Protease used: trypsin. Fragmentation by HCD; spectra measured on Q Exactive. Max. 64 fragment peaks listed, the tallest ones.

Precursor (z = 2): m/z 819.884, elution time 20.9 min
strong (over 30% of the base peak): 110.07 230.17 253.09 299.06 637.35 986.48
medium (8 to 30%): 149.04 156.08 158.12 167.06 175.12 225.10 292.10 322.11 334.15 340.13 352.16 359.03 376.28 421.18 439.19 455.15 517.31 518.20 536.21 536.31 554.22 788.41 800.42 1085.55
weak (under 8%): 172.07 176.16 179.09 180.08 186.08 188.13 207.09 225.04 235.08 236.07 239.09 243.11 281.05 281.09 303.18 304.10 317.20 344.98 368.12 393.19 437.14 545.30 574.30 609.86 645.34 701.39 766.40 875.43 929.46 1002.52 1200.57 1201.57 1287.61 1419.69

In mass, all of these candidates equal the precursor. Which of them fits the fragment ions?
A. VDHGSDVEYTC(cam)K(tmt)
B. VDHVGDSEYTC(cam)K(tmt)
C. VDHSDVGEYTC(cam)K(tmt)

It's C: VDHSDVGEYTC(cam)K(tmt).

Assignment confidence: 99%
Explained peaks:
110.07: immonium H
207.09: HS-H2O internal
225.10: HS internal
230.17: intact tag
253.09: DH internal
322.11: DHS-H2O internal
334.15: b3-H2O
340.13: DHS internal
352.16: b3
376.28: y1
421.18: b4-H2O
439.19: b4
455.15: DHSD internal
536.21: b5-H2O
536.31: y2
554.22: b5
637.35: y3
800.42: y4
929.46: y5
986.48: y6
1085.55: y7
1200.57: y8
1201.57: y8 M+1
1287.61: y9